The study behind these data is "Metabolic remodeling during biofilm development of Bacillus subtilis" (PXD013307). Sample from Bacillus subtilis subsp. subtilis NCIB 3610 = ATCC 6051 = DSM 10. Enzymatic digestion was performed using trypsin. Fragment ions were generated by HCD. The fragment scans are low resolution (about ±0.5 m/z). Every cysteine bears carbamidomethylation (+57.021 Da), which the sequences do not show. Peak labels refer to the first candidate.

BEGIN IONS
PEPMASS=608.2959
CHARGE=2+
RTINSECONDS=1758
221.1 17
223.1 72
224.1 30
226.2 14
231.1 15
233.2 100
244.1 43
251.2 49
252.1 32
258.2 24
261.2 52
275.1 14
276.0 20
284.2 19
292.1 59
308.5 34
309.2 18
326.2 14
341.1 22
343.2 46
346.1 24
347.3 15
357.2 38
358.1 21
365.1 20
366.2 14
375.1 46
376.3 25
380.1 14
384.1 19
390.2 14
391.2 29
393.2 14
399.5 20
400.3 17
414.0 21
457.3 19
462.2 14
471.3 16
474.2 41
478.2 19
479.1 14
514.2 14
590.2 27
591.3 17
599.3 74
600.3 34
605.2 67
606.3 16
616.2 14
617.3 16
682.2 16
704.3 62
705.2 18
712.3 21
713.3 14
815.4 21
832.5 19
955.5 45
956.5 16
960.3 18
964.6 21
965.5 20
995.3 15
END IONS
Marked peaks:
261.2,y2 +NK
375.1,y3 +N
474.2,y4 +V
605.2,y5 +M
704.3,y6 +V
832.5,y7 +Q
995.3,y8 +Y
221.1,b2 +GY
384.1,b3 +Y
357.2,y3-H2O
815.4,y7-NH3
599.3,p-H2O++
606.3,y5 isotope
705.2,y6 isotope
Interpretation: GYYQVMVNNK
Match probability: 0.99
Modifications: none
Mass error: +1.5 ppm
Matched intensity: 29%
Bond coverage: 7 of 9
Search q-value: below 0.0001
Source protein: Serine/threonine-protein kinase PrkC (prkC, O34507)
Position in protein: 626-635
Precursor neutral mass: 1214.577 Da